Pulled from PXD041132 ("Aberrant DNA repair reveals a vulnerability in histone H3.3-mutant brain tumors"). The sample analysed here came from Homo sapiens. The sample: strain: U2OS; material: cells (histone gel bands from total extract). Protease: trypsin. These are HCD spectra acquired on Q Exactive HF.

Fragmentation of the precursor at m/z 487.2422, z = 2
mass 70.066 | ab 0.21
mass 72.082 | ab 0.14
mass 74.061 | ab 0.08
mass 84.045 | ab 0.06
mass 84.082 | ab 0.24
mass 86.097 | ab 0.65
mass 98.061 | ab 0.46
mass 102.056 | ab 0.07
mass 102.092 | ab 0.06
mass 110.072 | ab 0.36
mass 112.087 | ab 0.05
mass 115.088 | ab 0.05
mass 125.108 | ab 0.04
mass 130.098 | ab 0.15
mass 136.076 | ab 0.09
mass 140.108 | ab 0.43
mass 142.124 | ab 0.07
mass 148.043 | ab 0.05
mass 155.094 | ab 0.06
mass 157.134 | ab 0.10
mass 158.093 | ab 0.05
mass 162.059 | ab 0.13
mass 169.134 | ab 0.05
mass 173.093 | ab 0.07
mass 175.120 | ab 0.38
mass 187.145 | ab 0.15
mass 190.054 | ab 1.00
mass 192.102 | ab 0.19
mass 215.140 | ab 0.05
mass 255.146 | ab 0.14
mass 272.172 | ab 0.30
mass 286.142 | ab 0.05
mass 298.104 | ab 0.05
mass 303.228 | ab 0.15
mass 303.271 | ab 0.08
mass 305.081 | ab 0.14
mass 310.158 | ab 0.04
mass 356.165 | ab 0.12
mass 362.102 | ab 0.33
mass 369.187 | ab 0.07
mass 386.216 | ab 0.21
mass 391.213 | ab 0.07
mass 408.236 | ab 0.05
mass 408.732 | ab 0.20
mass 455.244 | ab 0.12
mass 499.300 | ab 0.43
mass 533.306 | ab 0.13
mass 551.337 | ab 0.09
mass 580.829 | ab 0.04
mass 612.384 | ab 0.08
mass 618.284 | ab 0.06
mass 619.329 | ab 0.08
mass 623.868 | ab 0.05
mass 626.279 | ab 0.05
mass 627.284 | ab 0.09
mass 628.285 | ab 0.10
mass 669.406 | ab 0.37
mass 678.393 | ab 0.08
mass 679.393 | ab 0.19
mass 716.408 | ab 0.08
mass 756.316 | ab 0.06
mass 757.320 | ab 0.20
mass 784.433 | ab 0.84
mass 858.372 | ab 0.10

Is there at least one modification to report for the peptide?
Yes. Modification(s): acetylation on the N-terminus and oxidation on M1.

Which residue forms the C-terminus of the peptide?
Arginine, i.e. R.

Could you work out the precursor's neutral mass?
Using (m/z − 1.00728) × 2, the mass is 972.470 Da.

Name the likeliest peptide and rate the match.
[Acetyl]-M[Oxidation]DGLLNPR, probability 0.99

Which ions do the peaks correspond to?
- 70.066: imm(P)
- 86.097: imm(L/I)
- 112.087: imm(R-NH3)
- 158.093: y1-NH3+
- 162.059: a1+
- 175.120: y1+
- 190.054: b1+
- 255.146: y2-NH3+
- 272.172: y2+
- 286.142: internal-DGL
- 298.104: b3-CH4SO+
- 305.081: b2+
- 362.102: b3+
- 369.187: y3-NH3+
- 386.216: y3+
- 455.244: precursor-CH4SO++
- 499.300: y4+
- 612.384: y5+
- 669.406: y6+
- 784.433: y7+

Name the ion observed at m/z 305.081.
The peak at m/z 305.081 is assigned to b2+, which represents the first 2 residues (MD), charge 1+.

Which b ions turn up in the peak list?
b1, b2 and b3.

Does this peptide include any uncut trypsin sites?
No missed sites.

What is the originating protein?
Queuosine 5'-phosphate N-glycosylase/hydrolase (QNG1, Q5T6V5), residues 1 to 8.